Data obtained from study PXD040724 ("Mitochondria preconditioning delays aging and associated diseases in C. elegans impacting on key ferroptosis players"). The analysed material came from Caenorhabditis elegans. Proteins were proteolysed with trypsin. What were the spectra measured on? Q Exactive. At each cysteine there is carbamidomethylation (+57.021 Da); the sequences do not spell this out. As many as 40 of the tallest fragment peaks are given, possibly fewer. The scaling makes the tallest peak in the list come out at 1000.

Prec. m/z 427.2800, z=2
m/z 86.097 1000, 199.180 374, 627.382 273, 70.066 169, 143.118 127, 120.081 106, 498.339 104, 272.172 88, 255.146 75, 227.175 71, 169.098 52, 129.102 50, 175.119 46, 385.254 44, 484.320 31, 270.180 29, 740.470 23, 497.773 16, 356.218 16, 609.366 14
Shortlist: {"LLELLPR": "medium, 75%", "LIELLPR": "very low, 25%"}
These differ only by I and L, which have the same mass.
Precursor neutral mass: 852.545 Da
Assignments under the best match:
| m/z | ion |
|---|---|
| 70.07 | imm. P |
| 86.10 | imm. L/I |
| 175.12 | y1 |
| 199.18 | a2 |
| 227.18 | b2 |
| 255.15 | y2-NH3 |
| 272.17 | y2 |
| 356.22 | b3 |
| 385.25 | y3 |
| 498.34 | y4 |
| 609.37 | y5-H2O |
| 627.38 | y5 |
| 740.47 | y6 |